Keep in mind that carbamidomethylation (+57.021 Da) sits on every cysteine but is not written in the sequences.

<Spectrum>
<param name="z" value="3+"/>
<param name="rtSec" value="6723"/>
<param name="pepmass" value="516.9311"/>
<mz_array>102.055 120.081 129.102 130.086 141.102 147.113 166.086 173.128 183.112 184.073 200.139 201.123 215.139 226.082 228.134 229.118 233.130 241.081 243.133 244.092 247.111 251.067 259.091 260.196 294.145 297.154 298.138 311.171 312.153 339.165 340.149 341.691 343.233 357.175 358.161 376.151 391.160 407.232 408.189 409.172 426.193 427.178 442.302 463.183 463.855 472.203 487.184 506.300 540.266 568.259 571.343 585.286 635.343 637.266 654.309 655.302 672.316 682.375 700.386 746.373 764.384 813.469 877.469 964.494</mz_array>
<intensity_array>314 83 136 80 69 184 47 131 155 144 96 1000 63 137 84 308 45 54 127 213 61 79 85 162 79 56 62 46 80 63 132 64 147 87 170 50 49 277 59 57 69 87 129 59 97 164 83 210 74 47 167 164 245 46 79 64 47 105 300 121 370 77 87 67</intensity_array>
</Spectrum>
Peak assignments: 147.113 is y1, 260.196 is y2, 407.232 is y3, 506.300 is y4, 635.343 is y5, 764.384 is y6, 877.469 is y7, 964.494 is y8, 229.118 is b2, 358.161 is b3, 472.203 is b4, 585.286 is b5, 672.316 is b6, 129.102 is y1-H2O, 130.086 is y1-NH3, 343.233 is y3-CH4SO, 442.302 is y4-CH4SO, 571.343 is y5-CH4SO, 700.386 is y6-CH4SO, 746.373 is y6-H2O, 813.469 is y7-CH4SO, 340.149 is b3-H2O, 568.259 is b5-NH3, 654.309 is b6-H2O, 201.123 is a2, 200.139 is int NL-CO, 215.139 is int LE-CO, 226.082 is int EN-H2O, 228.134 is int NL, 241.081 is int EE-H2O, 243.133 is int LE, 244.092 is int EN, 247.111 is int VM(ox), 259.091 is int EE, 339.165 is int LEN-H2O, 357.175 is int LEN, 376.151 is int EVM(ox), 102.055 is E immonium
ID: DLENLSIEEVM(ox)LK, probability 0.99
Calculated mass: 1547.7753 Da
Explained intensity: 76%
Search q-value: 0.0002
Residues the ladder does not order: D1-L2

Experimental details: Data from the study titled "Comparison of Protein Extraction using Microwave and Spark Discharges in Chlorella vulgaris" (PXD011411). Origin (species): Chlorella vulgaris. Experimental condition: material: whole cells; treatment: spark discharge; extract: pellet; time: directly processed. The sample was digested using trypsin. Acquisition details: instrument Q Exactive, fragmentation HCD.